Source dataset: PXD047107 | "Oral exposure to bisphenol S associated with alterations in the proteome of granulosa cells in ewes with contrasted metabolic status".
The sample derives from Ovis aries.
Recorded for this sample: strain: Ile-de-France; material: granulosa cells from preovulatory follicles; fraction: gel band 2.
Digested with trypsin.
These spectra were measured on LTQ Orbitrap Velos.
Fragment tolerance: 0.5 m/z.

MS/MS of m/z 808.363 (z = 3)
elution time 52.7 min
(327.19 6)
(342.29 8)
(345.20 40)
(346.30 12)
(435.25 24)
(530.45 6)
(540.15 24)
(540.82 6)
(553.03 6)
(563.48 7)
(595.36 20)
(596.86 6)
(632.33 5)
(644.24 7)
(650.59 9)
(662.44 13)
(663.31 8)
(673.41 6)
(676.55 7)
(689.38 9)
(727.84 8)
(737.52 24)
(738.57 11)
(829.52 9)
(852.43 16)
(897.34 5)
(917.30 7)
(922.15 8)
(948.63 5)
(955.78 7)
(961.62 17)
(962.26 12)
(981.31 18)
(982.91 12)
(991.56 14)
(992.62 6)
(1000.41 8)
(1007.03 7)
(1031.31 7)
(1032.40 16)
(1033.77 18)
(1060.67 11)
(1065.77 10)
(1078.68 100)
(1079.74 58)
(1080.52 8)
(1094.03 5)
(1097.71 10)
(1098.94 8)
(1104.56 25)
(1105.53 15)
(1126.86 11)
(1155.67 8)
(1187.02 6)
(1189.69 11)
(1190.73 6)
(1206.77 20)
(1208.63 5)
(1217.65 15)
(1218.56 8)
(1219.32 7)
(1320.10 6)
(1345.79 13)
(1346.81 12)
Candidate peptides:
  NGGETSEMYLIQPEDSSKPYR with a sodium ion in place of a proton (+21.982 Da) (unlocalised), probability 0.90
Labelled peaks:
y9	1078.68
y9 M+1	1079.74
b10	1104.56
y3	435.25
y9^2+	540.15
y6	737.52
y10	1206.77
y17^2+	1033.77
y7	852.43
b11	1217.65
b10 M+1	1105.53
b9	991.56
b12	1345.79
b12 M+1	1346.81
y16^2+	982.91
y19^2+	1126.86
y6 M+1	738.57
y10-NH3 or a11	1189.69
y9-H2O	1060.67
y5	650.59
b11 M+1	1218.56
b17-H2O^2+	922.15
y4	563.48
b9 M+1	992.62
b10^2+	553.03
b12^2+	673.41